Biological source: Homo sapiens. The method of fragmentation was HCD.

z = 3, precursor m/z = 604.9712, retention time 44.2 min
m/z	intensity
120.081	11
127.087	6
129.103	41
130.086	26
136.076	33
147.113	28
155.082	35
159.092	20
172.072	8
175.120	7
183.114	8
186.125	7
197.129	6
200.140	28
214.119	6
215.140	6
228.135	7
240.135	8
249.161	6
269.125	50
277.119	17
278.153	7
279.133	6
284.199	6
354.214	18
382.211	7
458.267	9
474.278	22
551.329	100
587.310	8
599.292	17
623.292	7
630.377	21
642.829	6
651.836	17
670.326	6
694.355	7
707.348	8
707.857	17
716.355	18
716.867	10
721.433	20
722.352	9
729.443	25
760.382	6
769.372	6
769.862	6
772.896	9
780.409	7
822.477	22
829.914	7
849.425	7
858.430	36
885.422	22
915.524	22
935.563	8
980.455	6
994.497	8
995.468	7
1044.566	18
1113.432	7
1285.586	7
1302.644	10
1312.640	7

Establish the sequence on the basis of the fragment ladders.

Precursor (3+) at m/z 604.9712: neutral mass 1811.892 Da.

y ions in order from the C-terminus, measured from water plus a proton (19.018):
y1 147.113: +128.095 = K
y2 278.153: +131.040 = M
y4 474.278: +196.125 = perhaps P + V (order unknown)
y5 630.377: +156.099 = R
y6 729.443: +99.066 = V
y7 915.524: +186.081 = W
y8 1044.566: +129.042 = E
y10 1302.644: +258.078 = possibly E + E
From the last y ion to the intact peptide (MH+): 510.26 = a gap, not read here

b ions: N-terminus first, starting mass one proton (1.007):
b2 155.082: +154.075 = perhaps G + P (order unknown)
b3 269.125: +114.043 = N
b4 382.211: +113.086 = L/I

From b 382.211, y 1302.644 and the neutral mass: 129.05 = E

Combined: [gap 154.075]NLE[gap 258.078]EWVR[gap 196.125]MK. These steps give only the mass of each gap. Mass does not tell L from I, so L stands for either.

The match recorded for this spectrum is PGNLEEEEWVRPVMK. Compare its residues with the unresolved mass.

154.075 = PG (calculated 154.074)
258.078 = EE (calculated 258.085)
196.125 = PV (calculated 196.121)
Calculated mass 1811.888 Da; observed 1811.892 Da.

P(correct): 0.99
Ions assigned:
ion	m/z
y(1)	147.113
y(2)	278.153
y(4)	474.278
y(5)	630.377
y(6)	729.443
y(7)	915.524
y(7)++	458.267
y(8)	1044.566
y(9)++	587.310
y(10)	1302.644
y(10)++	651.836
y(11)++	716.355
y(12)++	772.896
y(13)++	829.914
y(14)++	858.430
b(2)	155.082
b(3)	269.125
b(4)	382.211
b(11)++	670.326
y(1)-H2O	129.103
y(1)-NH3	130.086
y(10)-H2O++	642.829
y(11)-H2O++	707.348
y(14)-H2O++	849.425
a(2)	127.087
a(4)	354.214
p-NH3+++	599.292
GN internal	172.072
PV internal	197.129
NL-CO internal	200.140
NL internal	228.135
Imm-W	159.092